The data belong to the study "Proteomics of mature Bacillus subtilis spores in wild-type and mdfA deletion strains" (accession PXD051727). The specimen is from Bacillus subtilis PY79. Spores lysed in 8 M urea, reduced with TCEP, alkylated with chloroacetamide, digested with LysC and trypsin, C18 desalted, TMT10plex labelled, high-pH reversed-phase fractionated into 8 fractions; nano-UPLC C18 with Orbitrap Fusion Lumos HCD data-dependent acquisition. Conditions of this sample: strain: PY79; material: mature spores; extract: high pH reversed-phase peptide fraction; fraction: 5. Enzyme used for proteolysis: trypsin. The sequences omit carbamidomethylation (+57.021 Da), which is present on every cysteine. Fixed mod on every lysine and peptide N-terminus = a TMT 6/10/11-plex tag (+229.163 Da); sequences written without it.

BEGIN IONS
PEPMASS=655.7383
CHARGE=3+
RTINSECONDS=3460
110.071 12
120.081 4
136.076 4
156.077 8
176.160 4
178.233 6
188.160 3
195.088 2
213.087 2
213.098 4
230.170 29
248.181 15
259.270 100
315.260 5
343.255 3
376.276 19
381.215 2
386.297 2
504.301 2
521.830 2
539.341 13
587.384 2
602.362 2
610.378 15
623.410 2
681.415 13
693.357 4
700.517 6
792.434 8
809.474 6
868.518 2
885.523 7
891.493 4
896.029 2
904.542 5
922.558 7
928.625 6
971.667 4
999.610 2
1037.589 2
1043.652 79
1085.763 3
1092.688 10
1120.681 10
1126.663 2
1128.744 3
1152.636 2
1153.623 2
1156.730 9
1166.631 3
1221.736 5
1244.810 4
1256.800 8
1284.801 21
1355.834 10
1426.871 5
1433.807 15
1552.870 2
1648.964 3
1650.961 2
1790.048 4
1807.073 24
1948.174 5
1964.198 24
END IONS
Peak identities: y1 +K (376.28), y2 +Y (539.34), y3 +A (610.38), y4 +A (681.42), y5 +Q (809.47), y6 +I (922.56), y7 +D (1037.59), y8 +E (1166.63), b1 +I (343.26), b2 +K (700.52), b4 +VE (928.63), b5 +D (1043.65), b6 +I (1156.73), b7 +Q (1284.80), b8 +A (1355.83), b9 +A (1426.87), a1 (315.26), a6 (1128.74), a7 (1256.80), immonium Y (136.08), intact tag (230.17)
Putative peptide: IKVEDIQAAYK
Confidence in the match: very strong, 99%
Calculated mass: 1964.1915 Da
Mass error: +0.8 ppm
Share of listed intensity explained: 45%
Organism: Bacillus subtilis
Measured neutral mass: 1964.193 Da
Residues the ladder does not order: none